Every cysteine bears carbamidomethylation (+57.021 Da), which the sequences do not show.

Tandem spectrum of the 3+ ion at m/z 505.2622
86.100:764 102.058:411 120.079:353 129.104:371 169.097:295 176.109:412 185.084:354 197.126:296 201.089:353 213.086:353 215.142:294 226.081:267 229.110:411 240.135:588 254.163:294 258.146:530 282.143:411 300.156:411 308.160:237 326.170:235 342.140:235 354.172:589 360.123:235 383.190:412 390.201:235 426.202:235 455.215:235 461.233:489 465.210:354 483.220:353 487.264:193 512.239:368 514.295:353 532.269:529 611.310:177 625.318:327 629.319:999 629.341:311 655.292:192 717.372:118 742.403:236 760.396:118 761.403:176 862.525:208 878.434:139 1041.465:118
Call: EAVEITEIPAANEK, probability 0.99
Molecular formula: C65H108N16O25 | Mass error: -1.6 ppm | Order not fixed by the main ion series: E1-A2, E4-E7, N12-K14
Assignments: 201.089 -> b2, 240.135 -> internal PAA, 258.146 -> y2-H2O, 282.143 -> b3-H2O, 300.156 -> b3, 354.172 -> internal PAAN, 390.201 -> y3, 461.233 -> y4, 483.220 -> internal PAANE, 532.269 -> y5, 611.310 -> y6-H2O, 625.318 -> b6-H2O, 629.319 -> y6, 742.403 -> y7

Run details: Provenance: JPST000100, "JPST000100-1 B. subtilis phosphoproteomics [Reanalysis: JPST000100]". Derived from Bacillus subtilis. The sample: extract: phosphopeptide enrichment. Enzyme: trypsin. The peptides were measured on TripleTOF 5600.